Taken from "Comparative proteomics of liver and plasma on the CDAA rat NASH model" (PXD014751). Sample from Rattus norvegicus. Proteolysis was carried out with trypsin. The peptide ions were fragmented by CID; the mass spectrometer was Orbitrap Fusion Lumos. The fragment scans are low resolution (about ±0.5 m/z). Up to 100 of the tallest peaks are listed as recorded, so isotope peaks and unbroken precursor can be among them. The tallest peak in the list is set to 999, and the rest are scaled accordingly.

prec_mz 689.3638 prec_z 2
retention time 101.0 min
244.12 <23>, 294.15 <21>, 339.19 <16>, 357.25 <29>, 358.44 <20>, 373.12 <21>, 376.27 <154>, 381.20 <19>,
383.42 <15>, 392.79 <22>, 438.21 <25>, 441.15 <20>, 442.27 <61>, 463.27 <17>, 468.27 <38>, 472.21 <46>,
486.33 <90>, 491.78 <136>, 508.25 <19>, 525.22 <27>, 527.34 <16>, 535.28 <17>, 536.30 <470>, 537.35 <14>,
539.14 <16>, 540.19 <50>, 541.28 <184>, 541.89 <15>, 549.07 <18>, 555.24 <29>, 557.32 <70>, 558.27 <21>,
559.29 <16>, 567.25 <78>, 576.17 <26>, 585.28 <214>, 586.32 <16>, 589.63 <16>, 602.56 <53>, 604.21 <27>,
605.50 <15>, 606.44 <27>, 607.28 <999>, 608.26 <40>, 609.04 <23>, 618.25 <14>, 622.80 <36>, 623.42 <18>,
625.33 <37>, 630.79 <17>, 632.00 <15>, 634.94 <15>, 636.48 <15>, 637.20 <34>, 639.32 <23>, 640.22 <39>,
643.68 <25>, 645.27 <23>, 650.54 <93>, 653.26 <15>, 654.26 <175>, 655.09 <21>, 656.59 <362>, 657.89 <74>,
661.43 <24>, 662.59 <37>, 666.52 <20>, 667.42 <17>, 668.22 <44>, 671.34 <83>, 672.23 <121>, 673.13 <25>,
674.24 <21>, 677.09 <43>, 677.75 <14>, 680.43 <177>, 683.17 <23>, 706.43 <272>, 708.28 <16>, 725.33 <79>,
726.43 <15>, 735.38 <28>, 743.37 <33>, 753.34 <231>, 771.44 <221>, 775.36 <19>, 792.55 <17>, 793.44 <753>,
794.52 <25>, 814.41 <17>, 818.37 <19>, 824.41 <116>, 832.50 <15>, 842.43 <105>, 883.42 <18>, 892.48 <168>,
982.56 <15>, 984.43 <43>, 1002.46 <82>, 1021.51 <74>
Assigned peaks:
b4: 357.25
y1: 376.27
b5-H2O: 468.27
b5: 486.33
y2: 536.30
y2+i: 537.35
a6: 557.32
b6-H2O: 567.25
b6: 585.28
b6+i: 586.32
y3: 607.28
y3+i: 608.26
b7-H2O: 654.26
b7-H2O+i: 655.09
b7: 672.23
b7+i: 673.13
precursor-H2O^2: 680.43
y4: 706.43
a8: 743.37
b8-H2O: 753.34
b8: 771.44
y5: 793.44
y5+i: 794.52
b9-H2O: 824.41
b9: 842.43
y6: 892.48
b10-H2O: 984.43
b10: 1002.46
y7: 1021.51
Rank 1: LGGEEVSVAC[Carbamidomethyl]K[TMT6plex]
Probability correct: 99%
Modified residues: carbamidomethylation on C10 and a TMT 6/10/11-plex tag on K11 | Elemental formula: C55[13C]4H101N14[15N]O20S | Bonds covered: 7 of 10 | From protein: Alpha-2-HS-glycoprotein (Ahsg, P24090) | Protein positions: 238-248 | Organism: Rattus norvegicus | Order not fixed by the main ion series: L1-E4